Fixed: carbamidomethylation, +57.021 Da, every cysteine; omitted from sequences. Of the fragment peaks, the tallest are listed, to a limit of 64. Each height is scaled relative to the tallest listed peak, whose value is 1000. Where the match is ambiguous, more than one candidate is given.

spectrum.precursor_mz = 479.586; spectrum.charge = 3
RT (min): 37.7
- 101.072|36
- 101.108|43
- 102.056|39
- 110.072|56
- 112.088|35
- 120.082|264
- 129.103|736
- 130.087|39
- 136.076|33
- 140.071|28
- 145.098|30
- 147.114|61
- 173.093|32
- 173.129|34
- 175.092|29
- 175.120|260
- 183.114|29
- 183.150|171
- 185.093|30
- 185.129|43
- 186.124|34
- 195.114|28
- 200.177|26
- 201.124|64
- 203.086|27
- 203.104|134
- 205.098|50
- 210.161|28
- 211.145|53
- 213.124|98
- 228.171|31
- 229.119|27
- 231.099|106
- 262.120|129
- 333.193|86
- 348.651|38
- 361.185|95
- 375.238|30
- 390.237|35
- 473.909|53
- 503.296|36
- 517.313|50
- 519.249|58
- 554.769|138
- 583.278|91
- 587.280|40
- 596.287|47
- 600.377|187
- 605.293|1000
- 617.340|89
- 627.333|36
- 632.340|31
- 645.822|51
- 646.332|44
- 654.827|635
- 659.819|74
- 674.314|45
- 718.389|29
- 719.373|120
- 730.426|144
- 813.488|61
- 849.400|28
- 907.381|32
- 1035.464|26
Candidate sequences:
#1 KVTAIVESPEGER plus a sodium ion in place of a proton (+21.982 Da), site not determined (90%)
Peak annotations:
m/z 101.11: a1
m/z 102.06: E immonium
m/z 112.09: R-NH3 immonium
m/z 145.10: internal TA-CO
m/z 173.09: internal TA
m/z 173.13: internal VT-CO
m/z 175.12: y1
m/z 183.11: internal VT-H2O
m/z 185.09: internal SP
m/z 185.13: internal AI
m/z 200.18: a2
m/z 201.12: internal VT
m/z 210.16: b2-H2O
m/z 211.15: b2-NH3
m/z 228.17: b2
m/z 361.19: y3
m/z 473.91: parent-NH3^3
m/z 519.25: y9^2
m/z 554.77: y10^2
m/z 587.28: y5
m/z 596.29: y11-H2O^2
m/z 605.29: y11^2
m/z 645.82: y12-H2O^2
m/z 654.83: y12^2
m/z 674.31: y6
m/z 907.38: y8-NH3

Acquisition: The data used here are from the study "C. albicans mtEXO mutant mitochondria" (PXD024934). The sample under study is from Candida albicans. The sample: material: isolated mitochondria; extract: FASP trypsin digest. Proteins were subjected to digestion with trypsin. The mass spectrometer used was LTQ Orbitrap Elite, with HCD as the fragmentation method.